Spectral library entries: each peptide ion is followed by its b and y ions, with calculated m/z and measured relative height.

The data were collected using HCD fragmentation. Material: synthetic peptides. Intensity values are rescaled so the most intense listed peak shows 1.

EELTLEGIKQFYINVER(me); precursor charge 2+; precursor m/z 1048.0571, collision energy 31
-----
peak 1210.658 1.000 y9
peak 1380.763 0.910 y11
peak 1082.563 0.890 y8
peak 862.473 0.610 y14 2+
peak 1509.806 0.560 y12
peak 954.504 0.490 y7
peak 919.015 0.440 y15 2+
peak 189.135 0.380 y1
peak 259.092 0.380 b2
peak 772.372 0.350 b7
peak 807.436 0.300 y6
peak 644.373 0.200 y5
peak 372.177 0.180 b3
peak 690.885 0.170 y11 2+
peak 473.224 0.150 b4
peak 605.833 0.150 y9 2+
peak 715.351 0.140 b6
peak 755.407 0.130 y12 2+
peak 318.177 0.100 y2
-----

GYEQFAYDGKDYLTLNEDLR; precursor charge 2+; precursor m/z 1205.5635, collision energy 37
-----
peak 288.203 1.000 y2
peak 221.092 0.350 b2
peak 1136.595 0.350 y9
peak 1436.738 0.280 y12
peak 175.119 0.220 y1
peak 860.447 0.210 y7
peak 350.135 0.180 b3
peak 1251.622 0.170 y10
peak 973.531 0.150 y8
peak 1551.765 0.150 y13
peak 646.315 0.130 y5
peak 759.400 0.110 y6
peak 403.230 0.090 y3
peak 1714.828 0.090 y14
peak 1785.865 0.070 y15
peak 625.262 0.060 b5
peak 478.193 0.050 b4
peak 1379.717 0.050 y11
peak 532.273 0.030 y4
peak 696.299 0.030 b6
peak 718.873 0.020 y12 2+
peak 1274.532 0.020 b11
-----

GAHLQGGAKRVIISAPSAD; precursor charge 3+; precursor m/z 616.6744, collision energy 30
-----
peak 730.428 1.000 b15 2+
peak 822.471 0.400 b17 2+
peak 389.167 0.390 y4
peak 205.082 0.260 y2
peak 266.125 0.200 b3
peak 134.045 0.190 y1
peak 694.910 0.160 b14 2+
peak 651.394 0.140 b13 2+
peak 379.209 0.110 b4
peak 507.267 0.080 b5
peak 564.289 0.080 b6
peak 594.852 0.080 b12 2+
peak 857.989 0.060 b18 2+
peak 292.114 0.040 y3
peak 778.955 0.040 b16 2+
peak 460.204 0.030 y5
peak 538.310 0.020 b11 2+
peak 791.949 0.020 y16 2+
peak 621.310 0.010 b7
peak 735.407 0.010 y15 2+
-----